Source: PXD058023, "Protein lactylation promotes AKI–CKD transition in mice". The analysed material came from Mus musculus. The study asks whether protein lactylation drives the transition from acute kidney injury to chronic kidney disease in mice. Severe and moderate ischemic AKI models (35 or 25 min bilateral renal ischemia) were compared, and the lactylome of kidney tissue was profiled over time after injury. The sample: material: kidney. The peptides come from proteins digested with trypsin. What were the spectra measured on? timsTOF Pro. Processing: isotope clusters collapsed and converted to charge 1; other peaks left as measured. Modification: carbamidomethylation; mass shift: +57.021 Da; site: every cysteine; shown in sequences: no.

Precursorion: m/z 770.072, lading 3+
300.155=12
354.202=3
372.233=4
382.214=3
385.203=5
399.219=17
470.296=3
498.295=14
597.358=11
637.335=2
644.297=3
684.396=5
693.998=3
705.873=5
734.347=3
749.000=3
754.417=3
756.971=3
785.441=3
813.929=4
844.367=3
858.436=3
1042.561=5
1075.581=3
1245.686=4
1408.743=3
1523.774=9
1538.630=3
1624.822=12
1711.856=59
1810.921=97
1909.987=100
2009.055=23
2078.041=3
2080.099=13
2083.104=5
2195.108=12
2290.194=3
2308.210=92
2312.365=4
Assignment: LDAVVVSTDYGLAPK(+86.04)HHFPR
How sure: likely
Matched peaks:
300.155=12 (b3)
354.202=3 (unknown)
372.233=4 (unknown)
382.214=3 (unknown)
385.203=5 (unknown)
399.219=17 (b4)
470.296=3 (a5)
498.295=14 (b5)
597.358=11 (b6)
637.335=2 (unknown)
644.297=3 (unknown)
684.396=5 (b7)
693.998=3 (unknown)
705.873=5 (unknown)
734.347=3 (unknown)
749.000=3 (unknown)
754.417=3 (unknown)
756.971=3 (unknown)
785.441=3 (b8)
813.929=4 (unknown)
844.367=3 (unknown)
858.436=3 (unknown)
1042.561=5 (unknown)
1075.581=3 (y8)
1245.686=4 (y10)
1408.743=3 (y11)
1523.774=9 (y12)
1538.630=3 (unknown)
1624.822=12 (y13)
1711.856=59 (y14)
1810.921=97 (y15)
1909.987=100 (y16)
2009.055=23 (y17)
2078.041=3 (unknown)
2080.099=13 (y18)
2083.104=5 (unknown)
2195.108=12 (y19)
2290.194=3 (unknown)
2308.210=92 (precursor)
2312.365=4 (unknown)